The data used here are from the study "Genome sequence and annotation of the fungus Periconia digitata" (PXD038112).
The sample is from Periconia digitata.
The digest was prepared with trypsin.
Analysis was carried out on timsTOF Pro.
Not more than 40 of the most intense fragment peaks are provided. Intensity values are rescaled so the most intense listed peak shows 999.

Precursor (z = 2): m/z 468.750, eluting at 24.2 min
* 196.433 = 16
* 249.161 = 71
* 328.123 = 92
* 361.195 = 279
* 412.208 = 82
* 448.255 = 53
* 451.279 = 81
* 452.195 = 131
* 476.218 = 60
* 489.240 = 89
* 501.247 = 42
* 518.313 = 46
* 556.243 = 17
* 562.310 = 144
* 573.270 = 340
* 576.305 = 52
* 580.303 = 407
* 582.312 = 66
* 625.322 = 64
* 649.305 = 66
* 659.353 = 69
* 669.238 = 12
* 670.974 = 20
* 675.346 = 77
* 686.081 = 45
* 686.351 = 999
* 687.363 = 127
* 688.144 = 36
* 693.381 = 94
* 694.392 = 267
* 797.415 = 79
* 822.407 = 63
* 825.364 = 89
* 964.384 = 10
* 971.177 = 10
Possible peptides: {"LHLPDWR": "secure, 99%"}
Mods: none
Calculated mass: 935.4977 Da
Share of listed intensity explained: 44%
Bonds covered: 5 of 6
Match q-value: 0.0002
Source protein: Phosphoketolase (PDIGIT_LOCUS8069, A0A9W4UGN9)
Protein positions: 397-403
Protein's organism: Periconia digitata
Precursor neutral mass: 935.485 Da
Residues the ladder does not order: W6-R7
Matched peaks:
* 196.433 = 16 <?>
* 249.161 = 71 <?>
* 328.123 = 92 <?>
* 361.195 = 279 <y2>
* 412.208 = 82 <y6 2+>
* 448.255 = 53 <?>
* 451.279 = 81 <?>
* 452.195 = 131 <?>
* 476.218 = 60 <y3>
* 489.240 = 89 <?>
* 501.247 = 42 <?>
* 518.313 = 46 <?>
* 556.243 = 17 <y4-NH3>
* 562.310 = 144 <?>
* 573.270 = 340 <y4>
* 576.305 = 52 <b5>
* 580.303 = 407 <?>
* 582.312 = 66 <?>
* 625.322 = 64 <?>
* 649.305 = 66 <?>
* 659.353 = 69 <?>
* 669.238 = 12 <?>
* 670.974 = 20 <?>
* 675.346 = 77 <?>
* 686.081 = 45 <?>
* 686.351 = 999 <y5>
* 687.363 = 127 <?>
* 688.144 = 36 <?>
* 693.381 = 94 <?>
* 694.392 = 267 <?>
* 797.415 = 79 <?>
* 822.407 = 63 <?>
* 825.364 = 89 <?>
* 964.384 = 10 <?>
* 971.177 = 10 <?>